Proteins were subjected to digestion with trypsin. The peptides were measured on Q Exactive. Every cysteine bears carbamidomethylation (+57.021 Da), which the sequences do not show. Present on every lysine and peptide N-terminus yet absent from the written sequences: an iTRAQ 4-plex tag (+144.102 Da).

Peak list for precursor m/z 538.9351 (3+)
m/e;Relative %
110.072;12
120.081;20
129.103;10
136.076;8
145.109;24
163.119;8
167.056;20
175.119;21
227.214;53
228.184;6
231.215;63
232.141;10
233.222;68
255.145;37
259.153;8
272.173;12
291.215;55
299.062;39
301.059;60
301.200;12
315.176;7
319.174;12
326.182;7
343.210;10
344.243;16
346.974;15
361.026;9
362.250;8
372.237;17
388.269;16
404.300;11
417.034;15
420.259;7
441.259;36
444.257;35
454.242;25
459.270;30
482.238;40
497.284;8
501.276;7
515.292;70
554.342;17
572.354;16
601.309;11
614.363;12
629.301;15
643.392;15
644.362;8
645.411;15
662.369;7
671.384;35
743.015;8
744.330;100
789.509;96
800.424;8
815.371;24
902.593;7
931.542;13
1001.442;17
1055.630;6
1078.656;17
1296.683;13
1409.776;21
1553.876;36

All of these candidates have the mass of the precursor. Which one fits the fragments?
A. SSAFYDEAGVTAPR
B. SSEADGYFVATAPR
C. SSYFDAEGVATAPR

C, sequence SSYFDAEGVATAPR. b and y ions matched in the spectrum: 9 for A, 9 for B and 15 for C.

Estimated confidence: 99%
Interpreted peaks:
- F immonium, 120.08
- Y immonium, 136.08
- intact tag, 145.11
- y1, 175.12
- b1, 232.14
- y2-NH3, 255.15
- y2, 272.17
- b2, 319.17
- y3-NH3, 326.18
- y3, 343.21
- y4, 444.26
- a3, 454.24
- b3, 482.24
- y5-H2O, 497.28
- y5, 515.29
- a4, 601.31
- y6, 614.36
- b4, 629.30
- y7, 671.38
- b5, 744.33
- y8, 800.42
- b6, 815.37
- b8, 1001.44